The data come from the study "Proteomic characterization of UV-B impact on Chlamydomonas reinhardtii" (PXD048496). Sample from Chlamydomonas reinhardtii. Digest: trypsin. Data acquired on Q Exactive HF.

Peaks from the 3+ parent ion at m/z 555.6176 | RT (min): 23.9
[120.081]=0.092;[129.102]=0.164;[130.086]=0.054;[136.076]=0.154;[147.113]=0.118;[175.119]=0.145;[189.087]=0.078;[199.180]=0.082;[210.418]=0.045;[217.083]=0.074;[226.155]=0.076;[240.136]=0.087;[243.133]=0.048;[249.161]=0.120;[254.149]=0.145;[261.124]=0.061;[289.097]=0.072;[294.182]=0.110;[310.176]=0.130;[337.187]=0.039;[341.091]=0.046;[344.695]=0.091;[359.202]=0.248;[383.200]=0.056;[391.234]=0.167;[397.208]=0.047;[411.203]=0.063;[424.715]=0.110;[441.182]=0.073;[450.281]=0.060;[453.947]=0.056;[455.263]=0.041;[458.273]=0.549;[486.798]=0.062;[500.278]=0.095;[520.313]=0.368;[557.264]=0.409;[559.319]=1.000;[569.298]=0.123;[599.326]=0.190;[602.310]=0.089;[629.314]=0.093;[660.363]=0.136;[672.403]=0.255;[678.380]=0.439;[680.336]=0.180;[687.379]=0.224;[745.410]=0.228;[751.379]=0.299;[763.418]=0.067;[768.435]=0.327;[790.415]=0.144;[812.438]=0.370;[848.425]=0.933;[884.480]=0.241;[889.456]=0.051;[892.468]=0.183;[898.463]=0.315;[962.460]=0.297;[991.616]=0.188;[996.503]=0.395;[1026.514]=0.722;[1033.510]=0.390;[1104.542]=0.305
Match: YLGNIAANPGEDKFR
How sure: 99%
Chemical formula: C74H113N21O23; Calculated monoisotopic mass: 1663.8318 Da; Mass error: -0.5 ppm; Cleavages seen: 7 of 14; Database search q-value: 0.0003; Source protein: UBA domain-containing protein (CHLRE_01g030550v5, A0A2K3E6Q3); Observed mass: 1663.831 Da; Order not shown by the fragments: Y1-I5, G10-D12, K13-F14
Fragment ions: 120.081 [immonium F], 136.076 [immonium Y], 175.119 [y1], 249.161 [a2], 424.715 [y7^2], 450.281 [y3], 751.379 [y6], 848.425 [y7], 962.460 [y8], 1033.510 [y9], 1104.542 [y10]